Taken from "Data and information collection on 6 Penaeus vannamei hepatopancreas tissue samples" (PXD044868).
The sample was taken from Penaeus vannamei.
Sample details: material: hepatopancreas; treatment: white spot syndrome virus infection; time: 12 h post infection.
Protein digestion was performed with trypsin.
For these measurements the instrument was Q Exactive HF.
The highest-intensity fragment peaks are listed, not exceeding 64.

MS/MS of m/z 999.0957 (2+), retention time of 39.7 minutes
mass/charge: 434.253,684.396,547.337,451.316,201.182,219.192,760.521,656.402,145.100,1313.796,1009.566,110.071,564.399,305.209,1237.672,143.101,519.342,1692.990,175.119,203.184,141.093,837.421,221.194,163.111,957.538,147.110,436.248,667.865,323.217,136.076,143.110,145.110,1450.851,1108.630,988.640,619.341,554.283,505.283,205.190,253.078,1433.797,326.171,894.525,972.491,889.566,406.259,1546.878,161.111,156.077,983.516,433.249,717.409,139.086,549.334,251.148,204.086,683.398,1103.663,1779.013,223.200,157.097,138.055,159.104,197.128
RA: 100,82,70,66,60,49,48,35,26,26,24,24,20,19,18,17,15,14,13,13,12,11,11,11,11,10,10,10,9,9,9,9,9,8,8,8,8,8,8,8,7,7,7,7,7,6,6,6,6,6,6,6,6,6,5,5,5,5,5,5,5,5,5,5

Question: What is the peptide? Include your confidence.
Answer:
1) [iTRAQ8plex]-EIHPIDVEPVIK[iTRAQ8plex] (near certain, 99%)

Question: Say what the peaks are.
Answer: [(110.07, "immonium H"), (197.13, "internal PV"), (251.15, "internal IH"), (326.17, "internal PID"), (406.26, "a1"), (434.25, "b1"), (451.32, "y1"), (505.28, "b6++"), (519.34, "a2"), (547.34, "b2"), (554.28, "internal PIDVE"), (564.40, "y2"), (619.34, "b8++"), (656.40, "a3"), (667.87, "b9++"), (684.40, "b3"), (717.41, "b10++"), (760.52, "y4"), (889.57, "y5"), (894.53, "b5"), (988.64, "y6"), (1009.57, "b6"), (1103.66, "y7"), (1108.63, "b7"), (1237.67, "b8"), (1313.80, "y9"), (1433.80, "b10"), (1450.85, "y10"), (1546.88, "b11")]

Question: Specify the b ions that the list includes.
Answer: b1, b2, b3, b5, b6, b7, b8, b9, b10 and b11.

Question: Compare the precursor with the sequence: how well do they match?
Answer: The deviation from the calculated m/z of 999.0982 is -2.5 ppm.

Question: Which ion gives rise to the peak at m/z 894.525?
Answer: That peak, m/z 894.525, is b5: the first 5 residues (EIHPI), charge 1+.

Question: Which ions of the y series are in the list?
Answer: y1, y2, y4, y5, y6, y7, y9 and y10.